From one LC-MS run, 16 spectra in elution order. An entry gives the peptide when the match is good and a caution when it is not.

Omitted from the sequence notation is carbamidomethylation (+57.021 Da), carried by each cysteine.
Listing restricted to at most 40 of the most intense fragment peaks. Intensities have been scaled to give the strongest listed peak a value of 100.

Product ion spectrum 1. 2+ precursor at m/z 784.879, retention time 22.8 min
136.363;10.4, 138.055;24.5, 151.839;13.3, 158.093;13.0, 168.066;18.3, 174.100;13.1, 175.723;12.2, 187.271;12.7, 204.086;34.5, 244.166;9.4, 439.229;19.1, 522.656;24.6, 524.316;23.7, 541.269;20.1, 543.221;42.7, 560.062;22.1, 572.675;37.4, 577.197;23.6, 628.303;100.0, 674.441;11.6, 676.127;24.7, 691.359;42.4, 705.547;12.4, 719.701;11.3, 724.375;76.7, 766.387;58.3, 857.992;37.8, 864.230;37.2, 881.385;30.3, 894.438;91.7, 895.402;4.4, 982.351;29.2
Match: unidentified

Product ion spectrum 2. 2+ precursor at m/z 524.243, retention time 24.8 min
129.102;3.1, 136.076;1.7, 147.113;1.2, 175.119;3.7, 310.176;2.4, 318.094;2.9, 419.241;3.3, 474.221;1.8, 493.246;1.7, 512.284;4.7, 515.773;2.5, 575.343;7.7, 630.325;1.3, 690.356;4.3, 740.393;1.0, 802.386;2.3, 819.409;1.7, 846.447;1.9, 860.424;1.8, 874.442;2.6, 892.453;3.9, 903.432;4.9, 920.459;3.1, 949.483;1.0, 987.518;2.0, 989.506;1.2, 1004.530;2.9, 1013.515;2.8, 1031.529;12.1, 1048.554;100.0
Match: not identified
A peptide near this m/z would explain some peaks: KTEDRPFR, charge 2, m/z 524.78; its peaks: 175.119: y1, 419.241: y3, 474.221: b4, 575.343: y4, 630.325: b5, 819.409: y6, 874.442: b7, 920.459: y7

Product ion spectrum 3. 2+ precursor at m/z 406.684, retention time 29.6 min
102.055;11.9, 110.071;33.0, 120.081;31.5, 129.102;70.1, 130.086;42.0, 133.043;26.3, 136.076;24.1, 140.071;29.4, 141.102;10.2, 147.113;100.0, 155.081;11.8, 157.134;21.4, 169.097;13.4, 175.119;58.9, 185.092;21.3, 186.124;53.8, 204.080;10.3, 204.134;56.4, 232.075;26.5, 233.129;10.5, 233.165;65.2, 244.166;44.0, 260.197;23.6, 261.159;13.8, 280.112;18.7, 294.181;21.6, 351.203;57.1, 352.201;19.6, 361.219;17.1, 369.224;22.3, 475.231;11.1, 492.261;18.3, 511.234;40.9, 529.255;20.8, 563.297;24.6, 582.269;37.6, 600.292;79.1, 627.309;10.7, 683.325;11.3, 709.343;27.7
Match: no peptide assigned

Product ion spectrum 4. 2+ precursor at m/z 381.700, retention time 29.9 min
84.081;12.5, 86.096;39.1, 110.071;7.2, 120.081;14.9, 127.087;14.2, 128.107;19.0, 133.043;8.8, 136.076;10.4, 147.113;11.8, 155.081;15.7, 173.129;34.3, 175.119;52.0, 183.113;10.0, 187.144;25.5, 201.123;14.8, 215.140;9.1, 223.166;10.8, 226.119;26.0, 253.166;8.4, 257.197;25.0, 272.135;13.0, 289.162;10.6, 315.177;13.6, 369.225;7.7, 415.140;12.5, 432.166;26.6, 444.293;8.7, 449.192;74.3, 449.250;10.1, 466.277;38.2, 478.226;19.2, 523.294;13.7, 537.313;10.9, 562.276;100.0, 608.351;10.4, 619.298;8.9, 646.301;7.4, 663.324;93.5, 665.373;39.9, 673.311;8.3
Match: unassigned

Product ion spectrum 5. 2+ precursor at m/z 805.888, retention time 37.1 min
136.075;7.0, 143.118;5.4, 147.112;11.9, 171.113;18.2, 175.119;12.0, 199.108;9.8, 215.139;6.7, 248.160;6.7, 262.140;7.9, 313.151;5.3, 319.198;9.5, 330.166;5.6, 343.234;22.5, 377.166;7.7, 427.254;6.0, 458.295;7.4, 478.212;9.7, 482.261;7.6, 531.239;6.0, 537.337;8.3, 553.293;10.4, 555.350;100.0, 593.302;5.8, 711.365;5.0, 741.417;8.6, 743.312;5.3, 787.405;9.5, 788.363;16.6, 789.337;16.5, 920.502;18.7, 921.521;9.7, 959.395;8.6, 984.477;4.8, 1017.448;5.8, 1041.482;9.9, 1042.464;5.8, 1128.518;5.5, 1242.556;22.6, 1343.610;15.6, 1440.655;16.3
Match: unidentified

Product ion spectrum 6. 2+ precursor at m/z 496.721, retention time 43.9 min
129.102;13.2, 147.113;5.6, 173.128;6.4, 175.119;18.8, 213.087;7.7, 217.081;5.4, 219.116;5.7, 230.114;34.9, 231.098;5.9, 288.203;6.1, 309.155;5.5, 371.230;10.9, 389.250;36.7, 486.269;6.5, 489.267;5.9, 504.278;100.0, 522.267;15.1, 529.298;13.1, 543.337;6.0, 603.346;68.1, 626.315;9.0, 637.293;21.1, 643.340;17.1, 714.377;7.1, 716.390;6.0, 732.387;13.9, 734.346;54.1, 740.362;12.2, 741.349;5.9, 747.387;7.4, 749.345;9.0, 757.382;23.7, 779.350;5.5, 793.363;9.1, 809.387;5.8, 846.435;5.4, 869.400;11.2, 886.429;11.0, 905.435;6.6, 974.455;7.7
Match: EEPDAEFR [0.85] or something else [0.15]
Peaks accounted for: 175.119: y1, 231.098: a2, 522.267: y4, 637.293: y5, 734.346: y6
Further peaks fit a co-eluting peptide: KLESANNEVDTLR, charge 3, m/z 496.93; its peaks: 288.203: y2, 371.230: b3, 389.250: y3, 504.278: y4, 529.298: b5, 603.346: y5, 643.340: b6, 732.387: y6, 757.382: b7, 846.435: y7, 886.429: b8

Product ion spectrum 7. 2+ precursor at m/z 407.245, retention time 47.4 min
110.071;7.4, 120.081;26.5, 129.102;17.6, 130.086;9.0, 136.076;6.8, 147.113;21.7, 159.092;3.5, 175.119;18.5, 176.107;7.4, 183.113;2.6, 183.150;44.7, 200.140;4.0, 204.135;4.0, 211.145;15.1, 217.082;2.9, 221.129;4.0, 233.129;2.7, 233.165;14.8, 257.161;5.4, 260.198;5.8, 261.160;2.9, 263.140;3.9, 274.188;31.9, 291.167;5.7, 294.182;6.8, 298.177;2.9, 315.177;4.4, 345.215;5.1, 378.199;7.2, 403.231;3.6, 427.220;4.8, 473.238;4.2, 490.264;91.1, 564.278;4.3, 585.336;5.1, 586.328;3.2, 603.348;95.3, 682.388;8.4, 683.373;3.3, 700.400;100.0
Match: IPLSEVR [0.98]
Peaks accounted for: 175.119: y1, 183.150: a2, 211.145: b2, 217.082: int(SE), 257.161: y2-NH3, 274.188: y2, 298.177: int(PLS), 403.231: y3, 427.220: int(PLSE), 473.238: y4-NH3, 490.264: y4, 585.336: y5-H2O, 603.348: y5, 682.388: y6-H2O, 683.373: y6-NH3, 700.400: y6

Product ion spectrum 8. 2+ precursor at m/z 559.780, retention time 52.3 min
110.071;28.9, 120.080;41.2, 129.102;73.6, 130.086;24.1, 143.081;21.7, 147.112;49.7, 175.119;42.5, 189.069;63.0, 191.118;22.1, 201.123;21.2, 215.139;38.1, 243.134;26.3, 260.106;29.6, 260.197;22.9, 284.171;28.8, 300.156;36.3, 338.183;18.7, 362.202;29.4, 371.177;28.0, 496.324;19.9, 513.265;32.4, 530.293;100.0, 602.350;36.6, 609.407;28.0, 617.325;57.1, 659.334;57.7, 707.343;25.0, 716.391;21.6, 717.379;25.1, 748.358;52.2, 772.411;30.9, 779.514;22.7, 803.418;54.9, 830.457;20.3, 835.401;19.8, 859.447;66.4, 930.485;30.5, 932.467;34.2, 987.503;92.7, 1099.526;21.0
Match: not identified

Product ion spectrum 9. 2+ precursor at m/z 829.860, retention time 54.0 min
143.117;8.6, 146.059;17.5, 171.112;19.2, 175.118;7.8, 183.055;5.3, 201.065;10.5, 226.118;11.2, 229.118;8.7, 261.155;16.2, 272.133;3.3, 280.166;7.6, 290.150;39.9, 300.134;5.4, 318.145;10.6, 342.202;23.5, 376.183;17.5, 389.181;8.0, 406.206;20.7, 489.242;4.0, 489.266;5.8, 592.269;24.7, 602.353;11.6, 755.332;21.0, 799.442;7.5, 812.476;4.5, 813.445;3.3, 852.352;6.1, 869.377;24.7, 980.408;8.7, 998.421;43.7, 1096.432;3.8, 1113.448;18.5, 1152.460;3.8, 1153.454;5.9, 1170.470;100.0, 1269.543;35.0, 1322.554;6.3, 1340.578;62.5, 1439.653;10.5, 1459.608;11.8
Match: unknown

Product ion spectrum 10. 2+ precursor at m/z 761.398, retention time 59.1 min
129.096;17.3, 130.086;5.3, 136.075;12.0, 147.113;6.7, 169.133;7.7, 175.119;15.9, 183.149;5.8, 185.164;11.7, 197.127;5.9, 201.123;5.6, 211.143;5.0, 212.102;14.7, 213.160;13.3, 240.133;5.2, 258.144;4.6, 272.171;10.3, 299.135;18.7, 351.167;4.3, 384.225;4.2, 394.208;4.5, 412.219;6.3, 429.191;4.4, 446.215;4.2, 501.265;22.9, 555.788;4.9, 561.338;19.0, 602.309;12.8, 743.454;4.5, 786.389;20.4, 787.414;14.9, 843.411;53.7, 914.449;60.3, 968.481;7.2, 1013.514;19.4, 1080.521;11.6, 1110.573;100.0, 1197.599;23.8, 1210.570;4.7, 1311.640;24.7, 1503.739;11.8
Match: unassigned

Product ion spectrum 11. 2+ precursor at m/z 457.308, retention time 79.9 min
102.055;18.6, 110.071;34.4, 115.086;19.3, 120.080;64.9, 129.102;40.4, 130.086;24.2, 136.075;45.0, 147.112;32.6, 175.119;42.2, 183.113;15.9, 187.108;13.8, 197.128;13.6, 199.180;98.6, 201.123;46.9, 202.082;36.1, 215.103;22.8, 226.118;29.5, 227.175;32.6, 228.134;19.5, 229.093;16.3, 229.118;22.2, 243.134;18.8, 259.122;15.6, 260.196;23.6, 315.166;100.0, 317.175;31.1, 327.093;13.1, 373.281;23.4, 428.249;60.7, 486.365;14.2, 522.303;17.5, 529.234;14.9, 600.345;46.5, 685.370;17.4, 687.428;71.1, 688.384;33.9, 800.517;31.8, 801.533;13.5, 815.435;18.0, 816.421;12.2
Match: LLSNLLLK [0.95]
Peaks accounted for: 129.102: y1-H2O, 130.086: y1-NH3, 147.112: y1, 199.180: a2, 227.175: b2, 260.196: y2, 315.166: int(LSN), 373.281: y3, 428.249: b4, 486.365: y4, 800.517: y7

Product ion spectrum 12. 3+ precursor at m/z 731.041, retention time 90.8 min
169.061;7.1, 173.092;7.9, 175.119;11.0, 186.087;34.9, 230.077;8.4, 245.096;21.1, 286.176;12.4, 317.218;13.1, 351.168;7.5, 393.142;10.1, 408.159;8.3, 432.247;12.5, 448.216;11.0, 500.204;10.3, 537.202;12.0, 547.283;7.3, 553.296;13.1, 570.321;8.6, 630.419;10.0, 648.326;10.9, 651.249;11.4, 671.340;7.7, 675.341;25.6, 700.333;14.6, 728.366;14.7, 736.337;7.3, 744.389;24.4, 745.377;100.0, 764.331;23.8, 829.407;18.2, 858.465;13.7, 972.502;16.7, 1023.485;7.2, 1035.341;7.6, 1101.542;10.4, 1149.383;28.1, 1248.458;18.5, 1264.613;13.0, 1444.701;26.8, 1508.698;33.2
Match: no peptide assigned

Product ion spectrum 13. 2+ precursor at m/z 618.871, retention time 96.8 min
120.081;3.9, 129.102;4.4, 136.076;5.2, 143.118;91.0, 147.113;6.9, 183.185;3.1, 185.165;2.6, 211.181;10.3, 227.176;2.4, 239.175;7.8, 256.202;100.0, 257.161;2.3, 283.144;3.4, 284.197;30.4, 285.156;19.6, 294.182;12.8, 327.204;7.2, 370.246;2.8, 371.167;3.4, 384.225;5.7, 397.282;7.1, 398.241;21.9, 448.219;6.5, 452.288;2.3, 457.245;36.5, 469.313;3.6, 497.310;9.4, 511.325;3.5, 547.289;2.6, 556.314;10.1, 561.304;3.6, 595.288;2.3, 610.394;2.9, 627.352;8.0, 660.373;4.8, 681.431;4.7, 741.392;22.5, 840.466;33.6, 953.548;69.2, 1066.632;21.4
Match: none found

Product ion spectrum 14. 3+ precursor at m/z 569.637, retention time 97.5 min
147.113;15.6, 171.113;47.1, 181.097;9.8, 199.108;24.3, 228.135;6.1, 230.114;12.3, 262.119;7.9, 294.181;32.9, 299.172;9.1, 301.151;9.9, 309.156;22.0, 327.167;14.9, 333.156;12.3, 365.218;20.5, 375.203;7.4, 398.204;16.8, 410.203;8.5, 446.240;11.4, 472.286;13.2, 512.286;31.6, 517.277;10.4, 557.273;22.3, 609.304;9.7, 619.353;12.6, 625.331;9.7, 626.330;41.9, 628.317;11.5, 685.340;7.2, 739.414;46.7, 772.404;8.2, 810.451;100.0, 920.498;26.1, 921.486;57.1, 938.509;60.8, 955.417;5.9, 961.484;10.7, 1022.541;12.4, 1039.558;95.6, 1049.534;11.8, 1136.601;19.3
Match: no confident match

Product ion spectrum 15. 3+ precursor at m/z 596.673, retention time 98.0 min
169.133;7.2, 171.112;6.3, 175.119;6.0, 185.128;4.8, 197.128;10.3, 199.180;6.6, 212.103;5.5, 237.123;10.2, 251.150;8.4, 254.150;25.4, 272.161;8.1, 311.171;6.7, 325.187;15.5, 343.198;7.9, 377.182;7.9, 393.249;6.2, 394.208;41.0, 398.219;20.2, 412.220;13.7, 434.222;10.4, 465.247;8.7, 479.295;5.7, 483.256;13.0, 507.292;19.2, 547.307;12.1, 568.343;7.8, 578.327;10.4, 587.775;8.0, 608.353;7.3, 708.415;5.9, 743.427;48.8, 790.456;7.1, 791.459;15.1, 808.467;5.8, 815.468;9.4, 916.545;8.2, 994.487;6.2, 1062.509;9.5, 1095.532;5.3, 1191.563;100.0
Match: none found
A peptide near this m/z would explain some peaks: IHFPLVTYAPVISAEK, charge 3, m/z 595.67; its peaks: 251.150: b2, 398.219: b3, 434.222: y4, 547.307: y5, 608.353: b5, 743.427: y7, 808.467: b7

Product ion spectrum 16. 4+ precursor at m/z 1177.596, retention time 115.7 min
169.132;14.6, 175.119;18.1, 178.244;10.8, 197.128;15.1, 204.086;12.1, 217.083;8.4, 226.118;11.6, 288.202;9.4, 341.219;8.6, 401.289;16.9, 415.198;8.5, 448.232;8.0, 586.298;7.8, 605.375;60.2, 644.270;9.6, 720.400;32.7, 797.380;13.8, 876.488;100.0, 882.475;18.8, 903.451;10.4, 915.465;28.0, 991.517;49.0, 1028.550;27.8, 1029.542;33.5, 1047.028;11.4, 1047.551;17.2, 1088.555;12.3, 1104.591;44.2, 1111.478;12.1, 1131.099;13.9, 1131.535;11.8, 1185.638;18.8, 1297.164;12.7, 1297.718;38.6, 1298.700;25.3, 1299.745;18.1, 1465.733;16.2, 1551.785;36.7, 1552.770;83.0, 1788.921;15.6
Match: no peptide assigned

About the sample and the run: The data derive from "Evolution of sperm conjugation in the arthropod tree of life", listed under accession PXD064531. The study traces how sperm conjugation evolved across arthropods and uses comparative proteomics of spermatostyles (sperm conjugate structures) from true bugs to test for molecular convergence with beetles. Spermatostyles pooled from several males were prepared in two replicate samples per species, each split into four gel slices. Sample conditions: organism: Cuerna striata; material: spermatostyles (pooled from several males); extract: SDS-PAGE gel slice, in-gel tryptic digest; fraction: gel slice 2. The peptides result from digestion with trypsin. Recorded on Orbitrap Fusion Lumos.